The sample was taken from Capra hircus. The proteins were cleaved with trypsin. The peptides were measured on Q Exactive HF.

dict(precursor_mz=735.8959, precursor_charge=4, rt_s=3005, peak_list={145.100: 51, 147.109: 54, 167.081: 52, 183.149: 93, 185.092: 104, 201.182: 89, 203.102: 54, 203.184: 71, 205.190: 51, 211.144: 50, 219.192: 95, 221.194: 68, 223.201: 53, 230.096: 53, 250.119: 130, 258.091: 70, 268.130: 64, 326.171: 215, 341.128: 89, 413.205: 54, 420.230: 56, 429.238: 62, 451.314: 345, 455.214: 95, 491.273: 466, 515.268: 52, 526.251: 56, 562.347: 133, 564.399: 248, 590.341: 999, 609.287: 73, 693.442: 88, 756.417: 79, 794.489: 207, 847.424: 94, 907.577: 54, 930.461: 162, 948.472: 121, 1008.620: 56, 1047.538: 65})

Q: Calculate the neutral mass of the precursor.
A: The expression (m/z − 1.00728) × 4 evaluates to 2939.554 Da.

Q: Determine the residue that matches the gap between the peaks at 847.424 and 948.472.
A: For a gap of 101.048, the match is threonine (T), with residue mass 101.048.

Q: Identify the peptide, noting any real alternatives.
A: (itraq8)-GEVPC(cam)TVTTASPLDEATLTELK(itraq8), probability 99%

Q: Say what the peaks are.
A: 167.08 -> int SP-H2O | 183.15 -> int PL-CO | 185.09 -> int SP | 203.10 -> int TT | 211.14 -> int PL | 230.10 -> int PC(cam)-CO | 258.09 -> int PC(cam) | 326.17 -> int EVP | 451.31 -> y1 | 455.21 -> int PLDE | 491.27 -> b2 | 526.25 -> int PLDEA | 562.35 -> a3 | 564.40 -> y2 | 590.34 -> b3 | 693.44 -> y3 | 794.49 -> y4 | 847.42 -> b5 | 907.58 -> y5 | 930.46 -> b6-H2O | 948.47 -> b6 | 1008.62 -> y6 | 1047.54 -> b7

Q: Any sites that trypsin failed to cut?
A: No missed cleavages.

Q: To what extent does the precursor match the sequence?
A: The error is -2.6 ppm relative to the theoretical m/z of 735.8978.

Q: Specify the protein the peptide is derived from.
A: ATP synthase peripheral stalk subunit OSCP, mitochondrial (ATP5PO, A0A8C2NCS2), residues 137 to 158.